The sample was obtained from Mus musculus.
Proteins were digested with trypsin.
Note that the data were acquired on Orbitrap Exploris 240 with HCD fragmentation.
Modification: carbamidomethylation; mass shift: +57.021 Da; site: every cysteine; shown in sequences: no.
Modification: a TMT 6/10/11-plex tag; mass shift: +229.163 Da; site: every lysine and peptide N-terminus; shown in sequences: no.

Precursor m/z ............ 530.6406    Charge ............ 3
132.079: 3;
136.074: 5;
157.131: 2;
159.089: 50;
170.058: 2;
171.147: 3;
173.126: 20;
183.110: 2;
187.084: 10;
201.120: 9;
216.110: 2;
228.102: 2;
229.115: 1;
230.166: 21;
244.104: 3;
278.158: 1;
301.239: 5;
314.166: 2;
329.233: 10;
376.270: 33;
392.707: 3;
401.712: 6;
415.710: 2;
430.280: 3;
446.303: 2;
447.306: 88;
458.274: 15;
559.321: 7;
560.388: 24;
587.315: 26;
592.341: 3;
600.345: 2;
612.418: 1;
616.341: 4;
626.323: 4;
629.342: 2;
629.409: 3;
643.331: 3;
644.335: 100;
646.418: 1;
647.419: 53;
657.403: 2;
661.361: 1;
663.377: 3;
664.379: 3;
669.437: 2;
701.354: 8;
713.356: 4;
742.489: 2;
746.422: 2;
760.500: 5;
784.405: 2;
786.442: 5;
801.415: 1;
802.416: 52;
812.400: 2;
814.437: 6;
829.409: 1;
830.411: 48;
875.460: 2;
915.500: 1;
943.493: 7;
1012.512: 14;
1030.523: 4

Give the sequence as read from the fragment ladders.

The precursor is at m/z 530.6406, its charge is 3+, and its neutral mass is 1588.900 Da.

y-ion ladder, read starting at the C-terminus, from H2O plus a proton (19.018):
y1 376.270: +357.252 = K(+229.16)
y2 447.306: +71.036 = A
y3 560.388: +113.082 = L/I
y4 647.419: +87.031 = S
y5 760.500: +113.081 = L/I
Between the last y ion and the whole peptide (MH+): 829.41 = residues left unassigned

b series, N-terminal end first, starting from the mass of a proton (1.007):
b1 329.233: +328.226 = V with the terminal +229.16
b2 458.274: +129.041 = E
b3 587.315: +129.041 = E
b4 644.335: +57.020 = G
b5 830.411: +186.076 = W
b6 943.493: +113.082 = L/I
b7 1030.523: +87.030 = S
Last b -> MH+ - H2O (whole peptide): 541.37 = residues left unassigned

The spectrum matches VEEGWLSLAK, whose calculated mass is 1588.923 Da. The mass differences alone cannot distinguish L from I.

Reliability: 0.99
Peak assignments: 159.09 -> Imm-W, 173.13 -> internal LS-CO, 183.11 -> internal LS-H2O, 201.12 -> internal LS, 216.11 -> internal GW-CO, 230.17 -> intact tag, 244.10 -> internal GW, 301.24 -> a1, 329.23 -> b1, 376.27 -> y1, 430.28 -> a2, 447.31 -> y2, 458.27 -> b2, 559.32 -> a3, 560.39 -> y3, 587.32 -> b3, 616.34 -> a4, 626.32 -> b4-H2O, 629.41 -> y4-H2O, 644.34 -> b4, 647.42 -> y4, 742.49 -> y5-H2O, 760.50 -> y5, 802.42 -> a5, 812.40 -> b5-H2O, 830.41 -> b5, 915.50 -> a6, 943.49 -> b6, 1012.51 -> b7-H2O, 1030.52 -> b7